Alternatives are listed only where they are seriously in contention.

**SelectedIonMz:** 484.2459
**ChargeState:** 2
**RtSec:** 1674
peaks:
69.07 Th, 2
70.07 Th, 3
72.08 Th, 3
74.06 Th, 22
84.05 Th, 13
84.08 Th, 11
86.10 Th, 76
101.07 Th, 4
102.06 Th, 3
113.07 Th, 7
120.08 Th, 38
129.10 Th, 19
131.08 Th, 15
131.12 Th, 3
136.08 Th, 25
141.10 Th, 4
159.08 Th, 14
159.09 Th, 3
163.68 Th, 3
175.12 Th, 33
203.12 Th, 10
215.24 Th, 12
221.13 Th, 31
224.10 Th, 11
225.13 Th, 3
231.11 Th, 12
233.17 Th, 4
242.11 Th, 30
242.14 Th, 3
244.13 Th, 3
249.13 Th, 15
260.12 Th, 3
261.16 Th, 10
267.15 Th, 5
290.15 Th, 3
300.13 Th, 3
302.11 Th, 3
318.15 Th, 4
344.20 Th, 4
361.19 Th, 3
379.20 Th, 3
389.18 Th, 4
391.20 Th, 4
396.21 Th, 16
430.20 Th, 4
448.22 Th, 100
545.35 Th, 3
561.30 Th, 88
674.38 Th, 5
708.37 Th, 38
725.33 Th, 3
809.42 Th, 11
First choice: ASTFLGTDR (0.99)
Chemical formula: C41H66N12O15; Share of listed intensity explained: 75%; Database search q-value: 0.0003
Ions assigned: 74.06 = immonium T, 86.10 = immonium L/I, 120.08 = immonium F, 131.08 = a2, 159.08 = b2, 175.12 = y1, 221.13 = int TF-CO, 231.11 = int TF-H2O, 233.17 = int FL-CO, 242.11 = b3-H2O, 249.13 = int TF, 260.12 = b3, 261.16 = int FL, 389.18 = b4-H2O, 391.20 = y3, 396.21 = y7-H2O^2+, 430.20 = y4-H2O, 448.22 = y4, 561.30 = y5, 708.37 = y6, 809.42 = y7

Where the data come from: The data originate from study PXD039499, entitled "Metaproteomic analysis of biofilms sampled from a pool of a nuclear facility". The sample: organism: biofilm bacterial community (Sphingomonas, Caulobacter, Acidovorax); material: biofilm scraped from pool wall; setting: storage pool for radioactive materials in a nuclear facility. Protein digestion was performed with trypsin. Analysis was carried out on Q Exactive HF.